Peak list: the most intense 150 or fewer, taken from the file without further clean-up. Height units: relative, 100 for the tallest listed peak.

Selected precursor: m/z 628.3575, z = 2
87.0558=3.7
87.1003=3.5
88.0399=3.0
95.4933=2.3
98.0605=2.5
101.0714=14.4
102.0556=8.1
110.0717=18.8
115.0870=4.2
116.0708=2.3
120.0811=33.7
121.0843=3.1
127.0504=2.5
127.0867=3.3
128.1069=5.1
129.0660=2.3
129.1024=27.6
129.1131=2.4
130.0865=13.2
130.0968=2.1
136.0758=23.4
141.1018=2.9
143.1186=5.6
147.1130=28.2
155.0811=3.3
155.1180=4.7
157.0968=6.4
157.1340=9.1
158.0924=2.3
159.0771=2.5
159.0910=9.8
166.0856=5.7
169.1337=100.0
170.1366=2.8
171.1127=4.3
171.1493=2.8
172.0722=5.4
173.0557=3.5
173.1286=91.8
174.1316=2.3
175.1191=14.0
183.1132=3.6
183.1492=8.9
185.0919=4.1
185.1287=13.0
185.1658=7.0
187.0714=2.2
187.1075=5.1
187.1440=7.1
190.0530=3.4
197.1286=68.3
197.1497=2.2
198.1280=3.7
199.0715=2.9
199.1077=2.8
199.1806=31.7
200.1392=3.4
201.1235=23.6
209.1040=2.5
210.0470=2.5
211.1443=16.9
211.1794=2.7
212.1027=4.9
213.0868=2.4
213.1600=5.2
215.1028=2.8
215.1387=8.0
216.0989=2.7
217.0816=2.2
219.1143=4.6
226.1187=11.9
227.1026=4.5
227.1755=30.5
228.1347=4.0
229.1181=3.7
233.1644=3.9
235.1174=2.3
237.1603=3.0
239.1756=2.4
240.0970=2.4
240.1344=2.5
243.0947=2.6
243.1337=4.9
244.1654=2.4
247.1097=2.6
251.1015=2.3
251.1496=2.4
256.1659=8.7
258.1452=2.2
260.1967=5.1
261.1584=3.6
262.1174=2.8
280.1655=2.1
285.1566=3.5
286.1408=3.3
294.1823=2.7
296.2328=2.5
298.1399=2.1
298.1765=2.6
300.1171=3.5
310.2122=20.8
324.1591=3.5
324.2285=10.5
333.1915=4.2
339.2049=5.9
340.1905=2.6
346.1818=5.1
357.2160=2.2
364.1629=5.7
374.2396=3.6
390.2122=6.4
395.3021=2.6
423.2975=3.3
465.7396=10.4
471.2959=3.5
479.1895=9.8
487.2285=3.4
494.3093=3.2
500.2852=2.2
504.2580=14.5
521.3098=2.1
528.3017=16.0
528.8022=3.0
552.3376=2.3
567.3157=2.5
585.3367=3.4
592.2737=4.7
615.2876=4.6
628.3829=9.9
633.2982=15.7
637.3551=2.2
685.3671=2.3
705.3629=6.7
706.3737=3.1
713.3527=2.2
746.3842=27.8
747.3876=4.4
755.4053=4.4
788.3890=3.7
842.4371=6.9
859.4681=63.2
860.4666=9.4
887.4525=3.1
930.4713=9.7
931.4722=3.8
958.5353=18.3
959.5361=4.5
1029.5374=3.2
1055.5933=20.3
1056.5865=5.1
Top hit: TVPVLLENGWK, 99%
Calculated mass: 1254.6972 Da
Backbone bonds with an ion: 9 of 10
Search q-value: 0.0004
Neutral mass: 1254.700 Da
Fragment annotation:
- 147.1130: y1
- 333.1915: y2
- 390.2122: y3
- 504.2580: y4
- 633.2982: y5
- 746.3842: y6
- 859.4681: y7
- 958.5353: y8
- 1055.5933: y9
- 528.3017: y9²⁺
- 201.1235: b2
- 298.1765: b3
- 129.1024: y1-H2O
- 130.0865: y1-NH3
- 487.2285: y4-NH3
- 615.2876: y5-H2O
- 842.4371: y7-NH3
- 183.1132: b2-H2O
- 280.1655: b3-H2O
- 173.1286: a2
- 310.2122: PVL internal
- 423.2975: PVLL internal
- 552.3376: PVLLE internal
- 87.0558: immonium N
- 102.0556: immonium E
- 159.0910: immonium W
- 174.1316: a2+i
- 528.8022: y9²⁺+i
- 747.3876: y6+i
- 860.4666: y7+i
- 959.5361: y8+i

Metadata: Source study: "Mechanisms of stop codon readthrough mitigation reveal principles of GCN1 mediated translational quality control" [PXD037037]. Species in the dataset: Caenorhabditis elegans and Homo sapiens. The proteins were cleaved with trypsin. The peptide ions were fragmented by HCD; the mass spectrometer was Q Exactive HF.